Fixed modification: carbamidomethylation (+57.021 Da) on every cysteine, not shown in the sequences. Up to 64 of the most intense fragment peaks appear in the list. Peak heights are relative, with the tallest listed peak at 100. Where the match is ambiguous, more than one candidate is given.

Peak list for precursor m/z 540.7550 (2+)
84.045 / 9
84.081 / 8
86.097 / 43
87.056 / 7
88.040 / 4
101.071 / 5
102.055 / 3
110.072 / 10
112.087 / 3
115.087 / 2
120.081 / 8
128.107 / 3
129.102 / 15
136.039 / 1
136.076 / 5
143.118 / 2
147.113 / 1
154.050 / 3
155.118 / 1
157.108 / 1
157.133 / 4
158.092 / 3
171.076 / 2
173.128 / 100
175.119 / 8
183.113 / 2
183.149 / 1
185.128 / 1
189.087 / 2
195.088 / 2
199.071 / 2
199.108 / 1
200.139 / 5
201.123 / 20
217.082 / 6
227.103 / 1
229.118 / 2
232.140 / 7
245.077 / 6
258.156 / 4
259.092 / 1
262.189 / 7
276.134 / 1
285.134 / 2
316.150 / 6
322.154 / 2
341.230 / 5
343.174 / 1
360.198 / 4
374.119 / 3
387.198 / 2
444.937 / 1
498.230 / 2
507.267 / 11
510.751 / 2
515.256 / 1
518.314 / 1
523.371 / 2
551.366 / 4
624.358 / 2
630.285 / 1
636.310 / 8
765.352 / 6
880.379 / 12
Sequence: SLDEEFQGR - 90%
Chemical formula: C45H69N13O18 | Calculated mass: 1079.4884 Da | Cleavages seen: 7 of 8 | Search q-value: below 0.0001 | From protein: Alanine dehydrogenase (aladh, B6ENN0) | Position in protein: 206-214 | Organism: Aliivibrio salmonicida | Residues the ladder does not order: S1-L2
Annotation: y1 at 175.12 | y2 at 232.14 | y3 at 360.20 | y4 at 507.27 | y5 at 636.31 | y6 at 765.35 | y7 at 880.38 | b2 at 201.12 | b3 at 316.15 | y1-H2O at 157.11 | y1-NH3 at 158.09 | y3-NH3 at 343.17 | b2-H2O at 183.11 | a2 at 173.13 | internal DE-CO at 217.08 | internal LD at 229.12 | internal DE at 245.08 | internal EE at 259.09 | internal FQ at 276.13 | internal DEE at 374.12 | E-H2O immonium at 84.05 | L/I immonium at 86.10 | D immonium at 88.04 | Q immonium at 101.07 | E immonium at 102.06 | R-NH3 immonium at 112.09 | F immonium at 120.08

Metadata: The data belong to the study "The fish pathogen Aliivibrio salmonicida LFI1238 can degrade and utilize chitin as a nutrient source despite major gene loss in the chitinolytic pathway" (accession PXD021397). Sample species: Aliivibrio salmonicida LFI1238. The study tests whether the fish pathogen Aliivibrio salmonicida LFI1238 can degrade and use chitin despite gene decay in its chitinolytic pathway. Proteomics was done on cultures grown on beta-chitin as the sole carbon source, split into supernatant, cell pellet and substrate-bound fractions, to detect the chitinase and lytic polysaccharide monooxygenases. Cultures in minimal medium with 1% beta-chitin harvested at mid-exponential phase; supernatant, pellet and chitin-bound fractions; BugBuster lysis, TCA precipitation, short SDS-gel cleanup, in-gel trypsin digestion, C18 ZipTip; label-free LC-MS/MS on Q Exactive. Experimental condition: strain: LFI1238; medium: minimal medium with 1% beta-chitin as sole carbon source; time: mid-exponential phase. Protease used: trypsin. Peptides were fragmented with HCD and the spectra were recorded on Q Exactive.